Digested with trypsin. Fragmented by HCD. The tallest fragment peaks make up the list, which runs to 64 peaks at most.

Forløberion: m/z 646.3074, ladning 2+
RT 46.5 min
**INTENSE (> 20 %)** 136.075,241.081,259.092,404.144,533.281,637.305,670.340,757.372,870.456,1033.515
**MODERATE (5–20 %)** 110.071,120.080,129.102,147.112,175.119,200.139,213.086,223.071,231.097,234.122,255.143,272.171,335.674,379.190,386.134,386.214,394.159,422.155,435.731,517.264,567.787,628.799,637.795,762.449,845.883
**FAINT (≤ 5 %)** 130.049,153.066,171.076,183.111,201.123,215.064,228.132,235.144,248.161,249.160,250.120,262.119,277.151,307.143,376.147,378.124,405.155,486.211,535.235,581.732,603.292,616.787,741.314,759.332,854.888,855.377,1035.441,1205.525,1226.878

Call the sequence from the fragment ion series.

Precursor record: m/z 646.3074 | charge 2+ | neutral mass 1290.600 Da.

y series, read from the C-terminus, starting from water plus a proton (19.018):
y1 175.119: +156.101 = R
y2 272.171: +97.052 = P
y3 386.214: +114.043 = N
y4 533.281: +147.067 = F
y5 670.340: +137.059 = H
y6 757.372: +87.032 = S
y7 870.456: +113.084 = L/I
y8 1033.515: +163.059 = Y
Step from the final y ion to the whole peptide (MH+): 258.09 = tentatively E + E

Start at 1.007 (a proton) and follow the b series from the N-terminus:
b2 259.092: +258.085 = tentatively E + E
b3 422.155: +163.063 = Y
b4 535.235: +113.080 = L/I
b6 759.332: +224.097 = possibly H + S

Together the steps give <gap 258.085>YLSHFNPR, with each open stretch written as its mass. L is written for L/I.

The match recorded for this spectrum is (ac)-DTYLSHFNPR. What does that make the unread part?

Gap 258.085 -> (ac)-DT (258.085)
Its calculated mass is 1290.599 Da, and the precursor gives 1290.600.

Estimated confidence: 0.99
Assigned peaks:
  110.071 imm. H
  120.080 imm. F
  130.049 a1
  136.075 imm. Y
  175.119 y1
  183.111 int. LS-H2O
  201.123 int. LS
  231.097 a2
  234.122 int. FN-CO
  241.081 b2-H2O
  255.143 y2-NH3
  259.092 b2
  262.119 int. FN
  272.171 y2
  335.674 y5(2+)
  379.190 y6(2+)
  386.214 y3
  394.159 a3
  404.144 b3-H2O
  422.155 b3
  435.731 y7(2+)
  486.211 int. SHFN
  517.264 y8(2+)
  533.281 y4
  535.235 b4
  567.787 y9(2+)
  637.305 precursor-H2O(2+)
  637.795 precursor-NH3(2+)
  670.340 y5
  741.314 b6-H2O
  757.372 y6
  759.332 b6
  870.456 y7
  1033.515 y8